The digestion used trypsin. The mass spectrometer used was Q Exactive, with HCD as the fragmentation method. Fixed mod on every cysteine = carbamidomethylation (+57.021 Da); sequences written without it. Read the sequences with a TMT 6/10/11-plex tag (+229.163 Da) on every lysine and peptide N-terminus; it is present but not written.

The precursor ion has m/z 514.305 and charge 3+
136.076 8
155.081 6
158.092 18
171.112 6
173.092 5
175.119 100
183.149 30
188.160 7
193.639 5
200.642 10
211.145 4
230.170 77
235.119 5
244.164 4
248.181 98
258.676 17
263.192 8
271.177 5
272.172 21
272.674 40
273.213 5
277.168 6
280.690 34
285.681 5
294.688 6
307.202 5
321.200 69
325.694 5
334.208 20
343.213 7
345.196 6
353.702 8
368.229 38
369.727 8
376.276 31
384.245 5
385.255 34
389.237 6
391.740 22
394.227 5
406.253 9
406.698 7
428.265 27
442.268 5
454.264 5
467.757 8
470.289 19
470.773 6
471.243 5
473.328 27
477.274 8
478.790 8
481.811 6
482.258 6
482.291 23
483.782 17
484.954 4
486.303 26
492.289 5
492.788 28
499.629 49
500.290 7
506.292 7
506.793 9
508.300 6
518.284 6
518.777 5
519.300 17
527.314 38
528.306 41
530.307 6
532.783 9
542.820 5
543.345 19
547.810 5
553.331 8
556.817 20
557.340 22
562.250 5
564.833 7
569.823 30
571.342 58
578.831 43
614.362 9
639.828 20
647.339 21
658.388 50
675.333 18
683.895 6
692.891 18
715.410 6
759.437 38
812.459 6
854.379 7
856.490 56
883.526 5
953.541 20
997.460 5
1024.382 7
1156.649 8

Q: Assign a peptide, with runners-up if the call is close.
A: RTTPPTTATPIR (confident)

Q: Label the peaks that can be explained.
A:
155.081 → TA-H2O internal
158.092 → y1-NH3
173.092 → TA internal
175.119 → y1
183.149 → PI-CO internal
193.639 → b1^2
211.145 → PI internal
230.170 → cleaved tag
244.164 → b2^2
271.177 → y2-NH3
285.681 → b3-H2O^2
294.688 → b3^2
334.208 → b4-H2O^2
343.213 → b4^2
368.229 → y3-NH3
385.255 → y3
391.740 → b5^2
442.268 → b6^2
470.289 → b2-NH3
477.274 → y9^2
483.782 → b7-H2O^2
486.303 → y4
492.788 → b7^2
508.300 → prec-H2O^3
519.300 → b8-H2O^2
528.306 → b8^2
557.340 → y5
569.823 → b9-H2O^2
571.342 → b3-NH3
578.831 → b9^2
658.388 → y6
683.895 → b11^2
759.437 → y7
856.490 → y8
883.526 → b6
953.541 → y9
1156.649 → b9